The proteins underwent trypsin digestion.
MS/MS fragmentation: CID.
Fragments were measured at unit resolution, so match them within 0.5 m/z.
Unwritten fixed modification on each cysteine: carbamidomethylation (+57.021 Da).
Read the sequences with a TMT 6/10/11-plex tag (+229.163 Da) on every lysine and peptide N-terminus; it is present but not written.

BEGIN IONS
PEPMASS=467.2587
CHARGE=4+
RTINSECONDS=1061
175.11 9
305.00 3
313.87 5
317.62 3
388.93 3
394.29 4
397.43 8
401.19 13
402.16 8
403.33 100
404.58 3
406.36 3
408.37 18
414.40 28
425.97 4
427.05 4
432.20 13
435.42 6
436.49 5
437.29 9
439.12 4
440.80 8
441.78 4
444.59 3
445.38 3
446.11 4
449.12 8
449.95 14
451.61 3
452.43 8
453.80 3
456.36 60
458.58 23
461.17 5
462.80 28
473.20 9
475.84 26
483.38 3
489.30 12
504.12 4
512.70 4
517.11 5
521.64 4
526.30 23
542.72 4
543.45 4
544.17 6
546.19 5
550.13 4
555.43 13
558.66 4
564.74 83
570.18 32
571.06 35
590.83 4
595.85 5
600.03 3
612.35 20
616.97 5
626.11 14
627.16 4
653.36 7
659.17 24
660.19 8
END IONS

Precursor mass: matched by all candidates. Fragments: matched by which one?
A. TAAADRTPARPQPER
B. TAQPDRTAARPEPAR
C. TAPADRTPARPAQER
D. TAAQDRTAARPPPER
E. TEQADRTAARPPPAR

Best fit: A

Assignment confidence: near certain
Marked peaks:
| m/z | ion |
|---|---|
| 175.11 | y1 |
| 401.19 | y3 |
| 403.33 | y10+++ |
| 414.40 | b10+++ |
| 458.58 | b7++ |
| 462.80 | precursor-H2O++++ |
| 473.20 | b3 |
| 475.84 | y8++ |
| 489.30 | b12+++ or y13+++ |
| 526.30 | y9++ or b4-H2O |
| 544.17 | b4 |
| 564.74 | b14+++ |
| 626.11 | y5 |
| 627.16 | y5 iso1 |
| 659.17 | b5 |
| 660.19 | b5 iso1 |